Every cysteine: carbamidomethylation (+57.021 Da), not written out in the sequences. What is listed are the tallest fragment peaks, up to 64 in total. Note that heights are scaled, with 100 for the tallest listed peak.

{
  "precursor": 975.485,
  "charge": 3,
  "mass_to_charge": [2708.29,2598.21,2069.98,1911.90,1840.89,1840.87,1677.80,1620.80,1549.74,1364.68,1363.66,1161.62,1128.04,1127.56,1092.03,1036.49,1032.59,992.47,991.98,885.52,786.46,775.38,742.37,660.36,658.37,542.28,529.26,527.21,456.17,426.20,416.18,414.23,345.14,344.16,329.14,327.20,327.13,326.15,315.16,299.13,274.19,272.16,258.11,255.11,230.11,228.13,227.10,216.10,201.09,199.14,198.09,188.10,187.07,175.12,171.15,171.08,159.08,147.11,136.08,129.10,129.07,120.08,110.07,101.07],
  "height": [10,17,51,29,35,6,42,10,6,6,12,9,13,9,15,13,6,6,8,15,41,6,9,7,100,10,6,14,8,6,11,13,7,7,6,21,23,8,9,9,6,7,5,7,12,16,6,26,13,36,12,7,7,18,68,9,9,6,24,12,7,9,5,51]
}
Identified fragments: 175.12: y1 +R; 274.19: y2 +V; 658.37: y5 +PTW; 786.46: y6 +K; 885.52: y7 +V; 1032.59: y8 +F; 1549.74: y13; 775.38: y13^2; 1620.80: y14 +A; 1677.80: y15 +G; 1840.89: y16 +Y; 1911.90: y17 +A; 991.98: y18^2 +A; 2069.98: y19 +S; 1092.03: y20^2 +I; 1127.56: y21^2 +A; 2598.21: y25; 1363.66: y26^2 +Q; 199.14: b2 +VV; 327.20: b3 +Q; 414.23: b4 +S; 542.28: b6 +GA; 742.37: b8 +EA; 272.16: y4-18^2; 2708.29: y26-18; 171.15: a2; 129.07: int. GA; 159.08: int. SA; 187.07: int. GE; 188.10: int. QS-28; 198.09: int. QS-18; 201.09: int. AE; 216.10: int. QS; 228.13: int. VQ; 230.11: int. SAA; 258.11: int. GAE; 315.16: int. VQS; 329.14: int. GAEA; 344.16: int. QSGA; 345.14: int. SGAE; 101.07: immonium Q; 120.08: immonium F; 136.08: immonium Y
ID: VVQSGAEAISAAYGAGESDEFVKPTWVR, 99%
Formula: C130H198N34O43; Calculated monoisotopic mass: 2923.4352 Da; Share of listed intensity explained: 81%; Backbone bonds with an ion: 19 of 27; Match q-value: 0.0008; Neutral mass: 2923.433 Da

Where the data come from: Digestion: trypsin. MS used: Q Exactive. Fragment m/z values are singly charged equivalents where a charge could be assigned, and as recorded otherwise.